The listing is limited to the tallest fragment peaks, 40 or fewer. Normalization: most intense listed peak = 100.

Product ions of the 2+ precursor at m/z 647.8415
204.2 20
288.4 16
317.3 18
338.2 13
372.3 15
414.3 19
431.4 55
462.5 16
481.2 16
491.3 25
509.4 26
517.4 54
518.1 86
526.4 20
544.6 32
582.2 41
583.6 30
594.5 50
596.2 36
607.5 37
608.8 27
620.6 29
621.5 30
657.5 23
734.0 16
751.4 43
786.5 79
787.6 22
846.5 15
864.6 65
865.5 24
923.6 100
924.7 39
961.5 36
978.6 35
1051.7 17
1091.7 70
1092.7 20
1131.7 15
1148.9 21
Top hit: NEQHELINIGK
Confidence: confident
Next best: n/a
Mods: none; Precursor error: +0.6 ppm; Cleavages seen: 8 of 10; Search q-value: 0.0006; Taxon: Bacillus subtilis; Measured neutral mass: 1293.668 Da; Peptide ends: one end was not made by the enzyme; Order not shown by the fragments: N1-E2, G10-K11
Peaks accounted for: 204.2 (y2) | 317.3 (y3) | 372.3 (b3) | 414.3 (y4-NH3) | 431.4 (y4) | 462.5 (y8 2+) | 491.3 (b4-H2O) | 509.4 (b4) | 526.4 (y9 2+) | 544.6 (y5) | 657.5 (y6) | 751.4 (b6) | 786.5 (y7) | 787.6 (y7 iso1) | 846.5 (b7-H2O) | 864.6 (b7) | 865.5 (b7 iso1) | 923.6 (y8) | 924.7 (y8 iso1) | 978.6 (b8) | 1051.7 (y9) | 1091.7 (b9) | 1092.7 (b9 iso1) | 1131.7 (b10-NH3)

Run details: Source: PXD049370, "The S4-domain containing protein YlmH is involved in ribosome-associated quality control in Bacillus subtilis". Organism: Bacillus subtilis subsp. subtilis str. 168. Sample details: strain: 168; material: cells; medium: LB; extract: anti-FLAG affinity pull-down, in-gel tryptic digest. The protease used was trypsin. Mass spectrometer: Q Exactive Plus. Fragments were measured at unit resolution, so match them within 0.5 m/z.